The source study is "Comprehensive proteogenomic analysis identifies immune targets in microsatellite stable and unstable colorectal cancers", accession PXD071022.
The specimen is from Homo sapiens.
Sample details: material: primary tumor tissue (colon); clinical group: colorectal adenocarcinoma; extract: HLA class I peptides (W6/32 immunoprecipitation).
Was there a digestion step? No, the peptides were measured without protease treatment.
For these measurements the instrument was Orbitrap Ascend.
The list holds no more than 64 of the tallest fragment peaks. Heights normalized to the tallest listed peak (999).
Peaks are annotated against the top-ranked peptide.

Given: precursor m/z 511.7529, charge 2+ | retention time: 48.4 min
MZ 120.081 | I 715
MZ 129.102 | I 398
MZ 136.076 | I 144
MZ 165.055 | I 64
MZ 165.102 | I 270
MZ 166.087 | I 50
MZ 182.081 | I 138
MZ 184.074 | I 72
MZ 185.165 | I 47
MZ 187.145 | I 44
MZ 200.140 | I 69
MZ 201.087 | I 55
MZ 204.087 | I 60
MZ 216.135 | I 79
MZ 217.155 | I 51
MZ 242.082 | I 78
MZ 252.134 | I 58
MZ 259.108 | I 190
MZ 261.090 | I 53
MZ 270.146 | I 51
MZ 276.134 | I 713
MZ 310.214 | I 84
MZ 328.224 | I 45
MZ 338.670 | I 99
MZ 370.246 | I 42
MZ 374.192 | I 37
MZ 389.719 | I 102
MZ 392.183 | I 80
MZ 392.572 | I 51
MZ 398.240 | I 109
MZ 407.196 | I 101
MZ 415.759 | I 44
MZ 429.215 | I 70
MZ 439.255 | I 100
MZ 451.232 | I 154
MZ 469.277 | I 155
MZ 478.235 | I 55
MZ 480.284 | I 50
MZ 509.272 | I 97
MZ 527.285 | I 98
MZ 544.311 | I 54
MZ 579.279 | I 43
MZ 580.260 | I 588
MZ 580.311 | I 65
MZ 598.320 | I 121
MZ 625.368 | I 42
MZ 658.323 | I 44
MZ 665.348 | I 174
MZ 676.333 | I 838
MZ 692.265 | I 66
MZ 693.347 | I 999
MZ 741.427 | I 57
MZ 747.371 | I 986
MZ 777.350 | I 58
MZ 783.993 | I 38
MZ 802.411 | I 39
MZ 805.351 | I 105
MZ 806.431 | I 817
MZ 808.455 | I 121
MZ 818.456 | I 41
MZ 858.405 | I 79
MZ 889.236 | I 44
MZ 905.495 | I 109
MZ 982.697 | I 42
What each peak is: 407.196 [y3 +KEM], 478.235 [y4 +A], 579.279 [y5 +T], 676.333 [y6 +P], 338.670 [y6++], 747.371 [y7 +A], 374.192 [y7++], 276.134 [b2 +FQ], 261.090 [y2-H2O], 658.323 [y6-H2O], 858.405 [y8-NH3], 429.215 [y8-H2O++], 259.108 [b2-NH3], 252.134 [int. APT-H2O], 270.146 [int. APT], 398.240 [int. PTAK], 527.285 [int. PTAKE], 120.081 [imm. F]
Top candidate: FQAPTAKEM (confident)
Mass error: +1.0 ppm
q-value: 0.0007
Organism: Homo sapiens
Precursor neutral mass: 1021.491 Da
Order not fixed by the main ion series: F1-Q2, K7-M9
Apparently also in the isolation window: DRNGHIIVV, 2+, precursor 511.79. Ions: 217.155 [y2], 580.260 [b5], 693.347 [b6], 806.431 [b7], 905.495 [b8]